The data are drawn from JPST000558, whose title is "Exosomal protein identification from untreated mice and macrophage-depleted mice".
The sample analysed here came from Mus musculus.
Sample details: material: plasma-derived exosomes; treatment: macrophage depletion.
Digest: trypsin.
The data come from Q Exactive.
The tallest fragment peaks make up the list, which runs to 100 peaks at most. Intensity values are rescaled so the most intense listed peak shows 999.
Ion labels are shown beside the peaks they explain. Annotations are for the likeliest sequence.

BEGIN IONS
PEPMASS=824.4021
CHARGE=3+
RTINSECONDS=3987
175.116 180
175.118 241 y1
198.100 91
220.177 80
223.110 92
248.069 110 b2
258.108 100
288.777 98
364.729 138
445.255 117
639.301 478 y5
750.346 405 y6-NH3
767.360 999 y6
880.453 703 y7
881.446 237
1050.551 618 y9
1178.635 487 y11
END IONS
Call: SC[Carbamidomethyl]TVLNVEGDAFGAGLLQSYVDR (90%)
Mods: carbamidomethylation on C2
Molecular formula: C106H167N29O37S
Monoisotopic mass: 2470.1798 Da
Backbone bonds with an ion: 7 of 22
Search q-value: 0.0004
Source protein: Neutral amino acid transporter B(0) (Slc1a5, P51912)
Location: 478-500
Species: Mus musculus
Residues the ladder does not order: S1-C2, T3-F12, G13-A14, G15-L16, S19-D22